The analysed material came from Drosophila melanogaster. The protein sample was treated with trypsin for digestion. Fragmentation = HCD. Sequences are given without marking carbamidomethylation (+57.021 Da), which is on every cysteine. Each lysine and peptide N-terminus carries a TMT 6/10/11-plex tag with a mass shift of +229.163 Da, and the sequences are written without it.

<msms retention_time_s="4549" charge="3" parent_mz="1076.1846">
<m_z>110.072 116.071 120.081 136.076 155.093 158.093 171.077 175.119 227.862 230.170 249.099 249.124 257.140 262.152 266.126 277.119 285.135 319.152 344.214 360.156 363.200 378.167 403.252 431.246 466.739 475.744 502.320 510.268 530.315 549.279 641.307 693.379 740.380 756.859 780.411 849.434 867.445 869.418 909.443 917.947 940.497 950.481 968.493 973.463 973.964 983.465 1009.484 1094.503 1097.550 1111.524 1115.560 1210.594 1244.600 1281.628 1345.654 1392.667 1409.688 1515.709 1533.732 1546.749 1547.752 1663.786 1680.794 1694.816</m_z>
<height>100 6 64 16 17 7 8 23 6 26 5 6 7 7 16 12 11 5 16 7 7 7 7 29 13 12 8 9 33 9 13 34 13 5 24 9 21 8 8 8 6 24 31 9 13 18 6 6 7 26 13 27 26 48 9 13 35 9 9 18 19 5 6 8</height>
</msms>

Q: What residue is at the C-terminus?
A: Arginine (R).

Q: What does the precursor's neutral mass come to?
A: Take the m/z, subtract 1.00728, multiply what remains by 3, and you get 3225.532 Da.

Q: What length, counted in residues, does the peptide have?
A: Residue count: 26.

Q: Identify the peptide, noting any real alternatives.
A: NSVYSSTFETSTFHQAVQNEVMFTSR (99%)

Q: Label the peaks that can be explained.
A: {"110.072": "immonium H", "120.081": "immonium F", "136.076": "immonium Y", "158.093": "y1-NH3", "175.119": "y1", "230.170": "whole tag", "249.124": "int TF", "257.140": "int FH-CO", "262.152": "y2", "266.126": "int HQ", "277.119": "int FE", "285.135": "int FH", "344.214": "b1", "360.156": "int TFE-H2O", "363.200": "y3", "378.167": "int TFE", "403.252": "a2", "431.246": "b2", "502.320": "a3", "510.268": "y4", "530.315": "b3", "641.307": "y5", "693.379": "b4", "740.380": "y6", "780.411": "b5", "849.434": "b6-H2O", "867.445": "b6", "869.418": "y7", "940.497": "a7", "950.481": "b7-H2O", "968.493": "b7", "973.463": "b15 2+", "973.964": "b15 2+ M+1", "983.465": "y8", "1094.503": "y9-NH3", "1097.550": "b8-H2O", "1111.524": "y9", "1115.560": "b8", "1210.594": "y10", "1244.600": "b9", "1281.628": "y11", "1345.654": "b10", "1392.667": "y12-NH3", "1409.688": "y12", "1515.709": "b12-H2O", "1533.732": "b12", "1546.749": "y13", "1547.752": "y13 M+1", "1663.786": "b13-NH3", "1680.794": "b13"}

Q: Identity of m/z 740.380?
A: The ion observed at m/z 740.380 is y6. It represents the last 6 residues (VMFTSR), charge 1+.

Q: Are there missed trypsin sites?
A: There are none.